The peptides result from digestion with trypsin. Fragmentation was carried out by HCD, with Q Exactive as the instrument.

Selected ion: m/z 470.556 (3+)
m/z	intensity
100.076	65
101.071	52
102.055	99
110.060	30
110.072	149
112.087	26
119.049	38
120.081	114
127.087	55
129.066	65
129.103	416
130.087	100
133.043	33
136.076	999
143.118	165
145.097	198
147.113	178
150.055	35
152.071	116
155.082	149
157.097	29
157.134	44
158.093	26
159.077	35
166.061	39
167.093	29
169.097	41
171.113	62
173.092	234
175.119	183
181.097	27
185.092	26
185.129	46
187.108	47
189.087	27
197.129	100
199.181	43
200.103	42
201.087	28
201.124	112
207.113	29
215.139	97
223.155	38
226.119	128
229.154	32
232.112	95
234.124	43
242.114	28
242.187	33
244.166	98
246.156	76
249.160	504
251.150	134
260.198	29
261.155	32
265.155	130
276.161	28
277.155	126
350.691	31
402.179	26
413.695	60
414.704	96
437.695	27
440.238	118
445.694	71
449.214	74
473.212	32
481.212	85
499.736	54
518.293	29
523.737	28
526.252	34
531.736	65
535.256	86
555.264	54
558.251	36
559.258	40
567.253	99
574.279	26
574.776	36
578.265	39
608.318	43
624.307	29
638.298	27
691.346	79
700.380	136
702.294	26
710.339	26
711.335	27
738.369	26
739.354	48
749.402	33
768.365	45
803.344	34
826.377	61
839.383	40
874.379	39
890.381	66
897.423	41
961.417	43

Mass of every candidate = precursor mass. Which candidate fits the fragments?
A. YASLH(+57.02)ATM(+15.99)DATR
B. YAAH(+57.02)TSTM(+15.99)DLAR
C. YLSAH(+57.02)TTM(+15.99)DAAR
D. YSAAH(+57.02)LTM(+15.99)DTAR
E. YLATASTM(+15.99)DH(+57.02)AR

E, that is, YLATASTM(+15.99)DH(+57.02)AR.

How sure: probable
Matched peaks:
* 110.072 = immonium H
* 112.087 = immonium R-NH3
* 136.076 = immonium Y
* 158.093 = y1-NH3
* 175.119 = y1
* 246.156 = y2
* 249.160 = a2
* 277.155 = b2
* 402.179 = y6 2+
* 413.695 = y7-CH4SO 2+
* 440.238 = y3
* 445.694 = y7 2+
* 449.214 = y8-CH4SO 2+
* 481.212 = y8 2+
* 499.736 = y9-CH4SO 2+
* 531.736 = y9 2+
* 535.256 = y10-CH4SO 2+
* 555.264 = y4
* 558.251 = y10-H2O 2+
* 567.253 = y10 2+
* 638.298 = y5-CH4SO
* 702.294 = y5
* 739.354 = y6-CH4SO
* 803.344 = y6
* 826.377 = y7-CH4SO
* 890.381 = y7
* 897.423 = y8-CH4SO
* 961.417 = y8